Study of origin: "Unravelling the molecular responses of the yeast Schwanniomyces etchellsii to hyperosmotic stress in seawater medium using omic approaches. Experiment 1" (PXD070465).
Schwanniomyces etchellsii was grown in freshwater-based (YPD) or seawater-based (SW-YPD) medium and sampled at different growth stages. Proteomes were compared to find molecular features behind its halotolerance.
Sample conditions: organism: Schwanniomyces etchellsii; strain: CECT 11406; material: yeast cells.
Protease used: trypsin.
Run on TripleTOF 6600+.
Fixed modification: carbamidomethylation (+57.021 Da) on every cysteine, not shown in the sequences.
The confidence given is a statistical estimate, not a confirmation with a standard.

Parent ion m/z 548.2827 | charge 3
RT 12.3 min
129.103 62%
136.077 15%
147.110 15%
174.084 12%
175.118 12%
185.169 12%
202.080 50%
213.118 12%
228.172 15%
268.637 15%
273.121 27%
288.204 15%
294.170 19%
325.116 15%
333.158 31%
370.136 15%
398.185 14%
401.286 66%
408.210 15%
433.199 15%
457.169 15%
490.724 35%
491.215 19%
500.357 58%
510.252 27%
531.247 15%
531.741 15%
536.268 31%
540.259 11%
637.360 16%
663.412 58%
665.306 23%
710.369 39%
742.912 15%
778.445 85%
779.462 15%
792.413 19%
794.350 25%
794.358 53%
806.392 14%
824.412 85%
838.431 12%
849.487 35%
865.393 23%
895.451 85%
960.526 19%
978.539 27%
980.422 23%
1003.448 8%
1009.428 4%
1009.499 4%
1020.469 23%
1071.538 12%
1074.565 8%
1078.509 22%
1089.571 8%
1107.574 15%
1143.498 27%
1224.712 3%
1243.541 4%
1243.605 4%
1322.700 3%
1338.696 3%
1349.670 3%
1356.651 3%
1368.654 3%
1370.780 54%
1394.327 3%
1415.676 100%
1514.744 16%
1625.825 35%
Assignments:
175.12  y1
288.20  y2
401.29  y3
500.36  y4
663.41  y5
778.45  y6
849.49  y7
978.54  y8
1107.57  y9
1349.67  y11
294.17  b2
408.21  b3
536.27  b4
268.64  b4(2+)
665.31  b5
333.16  b5(2+)
794.35  b6
865.39  b7
433.20  b7(2+)
980.42  b8
1143.50  b9
960.53  y8-H2O
1089.57  y9-H2O
136.08  immonium Y
Top hit: RHNQEEADYVIIR
Probability correct: 0.99
Mods: none | Molecular formula: C70H111N23O23 | Mass error: +2.4 ppm | Intensity explained: 39% | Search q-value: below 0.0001 | Order taken from the database: R1-H2